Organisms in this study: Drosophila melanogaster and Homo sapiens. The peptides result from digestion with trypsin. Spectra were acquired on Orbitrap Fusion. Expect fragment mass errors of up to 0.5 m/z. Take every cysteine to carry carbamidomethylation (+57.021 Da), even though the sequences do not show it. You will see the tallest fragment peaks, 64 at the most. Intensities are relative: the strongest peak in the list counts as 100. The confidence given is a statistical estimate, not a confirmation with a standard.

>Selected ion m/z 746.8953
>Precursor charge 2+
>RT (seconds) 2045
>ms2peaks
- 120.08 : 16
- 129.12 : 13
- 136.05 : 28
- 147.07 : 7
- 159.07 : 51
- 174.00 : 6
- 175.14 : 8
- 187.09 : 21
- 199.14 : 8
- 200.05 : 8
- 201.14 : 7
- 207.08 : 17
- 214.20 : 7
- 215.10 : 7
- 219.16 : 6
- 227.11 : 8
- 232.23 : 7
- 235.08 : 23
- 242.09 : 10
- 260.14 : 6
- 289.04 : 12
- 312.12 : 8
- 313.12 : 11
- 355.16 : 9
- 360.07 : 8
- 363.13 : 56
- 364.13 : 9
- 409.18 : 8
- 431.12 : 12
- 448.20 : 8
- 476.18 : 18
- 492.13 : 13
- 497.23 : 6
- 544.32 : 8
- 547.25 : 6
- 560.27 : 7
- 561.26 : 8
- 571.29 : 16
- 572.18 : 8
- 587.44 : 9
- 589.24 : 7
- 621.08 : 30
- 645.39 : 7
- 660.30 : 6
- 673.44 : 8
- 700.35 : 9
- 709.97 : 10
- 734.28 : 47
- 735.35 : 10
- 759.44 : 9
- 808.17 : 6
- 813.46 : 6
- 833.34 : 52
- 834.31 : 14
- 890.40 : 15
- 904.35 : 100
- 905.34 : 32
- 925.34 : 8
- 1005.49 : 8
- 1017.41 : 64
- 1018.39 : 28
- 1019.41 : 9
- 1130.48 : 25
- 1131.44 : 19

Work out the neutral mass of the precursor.
By the relation M = (m/z − 1.00728) × 2, M is 1491.776 Da.

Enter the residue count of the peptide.
Residue count: 13.

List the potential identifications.
YAQLLAVIEEMGR
Probability: 99%
Lower-ranked matches: none

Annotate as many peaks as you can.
{"y1": 175.14, "a2": 207.08, "y2-H2O": 214.20, "y2": 232.23, "b2": 235.08, "y3 or b3": 363.13, "a4": 448.20, "b4": 476.18, "y4": 492.13, "a5": 561.26, "b5-H2O": 571.29, "b5": 589.24, "y5": 621.08, "b6": 660.30, "y6": 734.28, "y6 isotope": 735.35, "b7": 759.44, "y7": 833.34, "y7 isotope": 834.31, "y8": 904.35, "y8 isotope": 905.34, "y9": 1017.41, "y9 isotope": 1018.39, "b10 or y10": 1130.48}

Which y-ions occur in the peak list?
y1, y2, y4, y5, y6, y7, y8 and y9.